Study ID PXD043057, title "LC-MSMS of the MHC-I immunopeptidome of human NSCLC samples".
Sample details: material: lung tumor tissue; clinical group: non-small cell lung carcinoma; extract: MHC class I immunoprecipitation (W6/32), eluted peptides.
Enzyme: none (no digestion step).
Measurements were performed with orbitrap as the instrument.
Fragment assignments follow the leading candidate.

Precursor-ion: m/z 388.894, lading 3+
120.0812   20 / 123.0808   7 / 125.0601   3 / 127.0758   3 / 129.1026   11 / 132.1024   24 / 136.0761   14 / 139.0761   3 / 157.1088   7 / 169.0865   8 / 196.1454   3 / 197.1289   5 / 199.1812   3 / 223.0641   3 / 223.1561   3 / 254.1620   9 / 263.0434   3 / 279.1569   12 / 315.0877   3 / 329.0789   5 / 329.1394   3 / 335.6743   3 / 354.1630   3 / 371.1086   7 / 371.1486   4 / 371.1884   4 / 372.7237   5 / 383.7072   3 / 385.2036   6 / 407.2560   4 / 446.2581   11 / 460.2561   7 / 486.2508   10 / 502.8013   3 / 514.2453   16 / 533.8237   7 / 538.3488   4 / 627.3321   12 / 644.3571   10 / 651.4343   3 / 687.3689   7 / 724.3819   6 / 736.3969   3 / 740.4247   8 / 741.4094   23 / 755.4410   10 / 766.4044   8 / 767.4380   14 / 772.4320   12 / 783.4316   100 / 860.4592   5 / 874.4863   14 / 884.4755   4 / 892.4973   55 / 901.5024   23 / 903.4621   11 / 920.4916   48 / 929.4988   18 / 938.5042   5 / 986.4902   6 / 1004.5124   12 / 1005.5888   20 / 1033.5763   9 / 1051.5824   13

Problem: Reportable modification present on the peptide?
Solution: Negative.

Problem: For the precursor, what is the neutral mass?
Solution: Neutral mass = 3 × (m/z − 1.00728) = 1163.660 Da.

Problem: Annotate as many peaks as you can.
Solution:
y1: 132.10
y4: 538.35
y5: 651.43
b2: 254.16
b3: 385.20
b4: 514.25
b5: 627.33
b6: 783.43
b7: 920.49
b8: 1033.58
b6-NH3: 766.40
b6-NH3(2+): 383.71
b7-NH3: 903.46
a4: 486.25
a6: 755.44
a7: 892.50
int LRH: 407.26

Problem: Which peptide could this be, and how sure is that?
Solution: RPMELRHLL
Match probability: 99%
Next best: none

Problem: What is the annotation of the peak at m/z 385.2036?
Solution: At m/z 385.2036 the ion is b3, which denotes the first 3 residues (RPM), charge 1+.

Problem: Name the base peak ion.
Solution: The signal at m/z 783.4316 corresponds to b6, namely the first 6 residues (RPMELR), charge 1+.

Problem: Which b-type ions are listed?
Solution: b2, b3, b4, b5, b6, b7 and b8.